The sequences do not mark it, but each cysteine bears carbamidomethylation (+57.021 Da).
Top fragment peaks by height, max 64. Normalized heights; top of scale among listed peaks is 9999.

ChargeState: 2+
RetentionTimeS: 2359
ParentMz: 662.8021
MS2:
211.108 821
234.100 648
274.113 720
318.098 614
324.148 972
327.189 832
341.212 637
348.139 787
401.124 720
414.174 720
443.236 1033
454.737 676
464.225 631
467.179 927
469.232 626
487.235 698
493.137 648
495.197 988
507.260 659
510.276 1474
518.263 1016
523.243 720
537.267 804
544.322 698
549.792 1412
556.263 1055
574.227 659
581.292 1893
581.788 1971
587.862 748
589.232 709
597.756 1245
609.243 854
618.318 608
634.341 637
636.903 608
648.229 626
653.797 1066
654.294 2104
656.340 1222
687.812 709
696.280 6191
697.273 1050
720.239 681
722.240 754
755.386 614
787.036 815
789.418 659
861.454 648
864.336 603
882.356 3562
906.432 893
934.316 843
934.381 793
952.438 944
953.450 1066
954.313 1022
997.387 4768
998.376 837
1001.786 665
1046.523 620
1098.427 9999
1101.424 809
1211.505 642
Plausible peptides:
* LLTDWSDDTMK [secure, 99%]
Modifications: none
Elemental formula: C57H89N13O21S
Monoisotopic mass: 1323.6017 Da
Mass error: -9.1 ppm
Cleavages seen: 6 of 10
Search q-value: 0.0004
Cleavage: one end was not made by the enzyme
What each peak is: 609.243 = y5+, 696.280 = y6+, 882.356 = y7+, 997.387 = y8+, 1098.427 = y9+, 1211.505 = y10+, 443.236 = b4+, 864.336 = y7-H2O+, 597.756 = y10-NH3++, 653.797 = prec-H2O++, 654.294 = prec-NH3++

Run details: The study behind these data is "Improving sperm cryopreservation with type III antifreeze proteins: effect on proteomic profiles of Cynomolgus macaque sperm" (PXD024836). Sample details: organism: Macaca fascicularis; material: sperm. Proteins were digested with trypsin. Mass spectrometer used: timsTOF Pro.